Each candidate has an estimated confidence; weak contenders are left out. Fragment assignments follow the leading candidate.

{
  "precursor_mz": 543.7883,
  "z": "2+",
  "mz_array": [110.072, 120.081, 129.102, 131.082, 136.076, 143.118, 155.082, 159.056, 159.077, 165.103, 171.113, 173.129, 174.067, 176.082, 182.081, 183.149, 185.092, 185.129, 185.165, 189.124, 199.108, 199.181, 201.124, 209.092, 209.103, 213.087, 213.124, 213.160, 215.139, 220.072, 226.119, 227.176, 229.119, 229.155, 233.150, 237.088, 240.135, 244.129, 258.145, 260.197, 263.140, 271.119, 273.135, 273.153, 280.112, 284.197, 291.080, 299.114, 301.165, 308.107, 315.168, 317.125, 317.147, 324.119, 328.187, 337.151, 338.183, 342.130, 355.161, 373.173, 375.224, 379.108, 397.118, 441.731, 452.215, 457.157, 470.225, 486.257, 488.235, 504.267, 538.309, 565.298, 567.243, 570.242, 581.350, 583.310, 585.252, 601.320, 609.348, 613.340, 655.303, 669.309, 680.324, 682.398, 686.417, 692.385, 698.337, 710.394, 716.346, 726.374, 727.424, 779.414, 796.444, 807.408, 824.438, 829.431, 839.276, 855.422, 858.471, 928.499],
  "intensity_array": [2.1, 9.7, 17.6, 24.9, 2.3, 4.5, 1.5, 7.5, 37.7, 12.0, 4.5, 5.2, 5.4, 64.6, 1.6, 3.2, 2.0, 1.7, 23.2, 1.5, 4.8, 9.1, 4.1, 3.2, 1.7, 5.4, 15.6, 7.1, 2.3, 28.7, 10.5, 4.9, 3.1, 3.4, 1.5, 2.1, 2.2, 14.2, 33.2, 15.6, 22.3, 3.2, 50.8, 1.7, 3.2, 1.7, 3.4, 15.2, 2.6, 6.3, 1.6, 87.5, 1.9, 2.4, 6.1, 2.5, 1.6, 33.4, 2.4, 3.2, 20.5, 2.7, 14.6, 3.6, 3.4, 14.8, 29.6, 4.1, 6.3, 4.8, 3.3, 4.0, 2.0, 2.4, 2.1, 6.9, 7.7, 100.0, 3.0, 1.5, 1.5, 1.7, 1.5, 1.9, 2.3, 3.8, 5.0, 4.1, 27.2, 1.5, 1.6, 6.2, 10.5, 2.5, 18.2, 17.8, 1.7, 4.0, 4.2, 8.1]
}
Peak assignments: 131.082 (a(2)), 159.077 (b(2)), 240.135 (b(3)-H2O), 258.145 (b(3)), 260.197 (y(2)), 284.197 (int(AVI)), 301.165 (y(5)++), 324.119 (int(DPE-H2O)), 328.187 (int(VID)), 342.130 (int(DPE)), 355.161 (int(EDK-H2O)), 373.173 (int(EDK)), 375.224 (y(3)), 457.157 (int(DPED)), 470.225 (int(PEDK)), 486.257 (b(5)), 504.267 (y(4)), 565.298 (b(6)-H2O), 583.310 (b(6)), 601.320 (y(5)), 698.337 (y(6)-H2O), 716.346 (y(6)), 829.431 (y(7)), 928.499 (y(8))
Best hit: SAVIDPEDKL (99%)
Molecular formula: C47H79N11O18 | Calculated monoisotopic mass: 1085.5605 Da | Precursor error: +1.5 ppm | Bond coverage: 7 of 9 | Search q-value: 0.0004 | Protein: Carbonic anhydrase (bca-2, D3NQA9) | Residues: 218-227 | Organism: Caenorhabditis elegans | Neutral mass: 1085.562 Da

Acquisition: The analysed material came from Caenorhabditis elegans. Recorded for this sample: strain: syp-4::ha(ie29); gfp::cosa-1(meIs8); genotype: HA-tagged SYP-4, GFP-tagged COSA-1; material: meiotic nuclei from germline; time: young adult (48 hours after L1); medium: peptone-enriched nematode growth medium with E. coli OP50; treatment: bait: anti-HA antibody (SYP-4::HA); extract: anti-HA immunoprecipitation, in-gel digestion. Protease for the digest: chymotrypsin.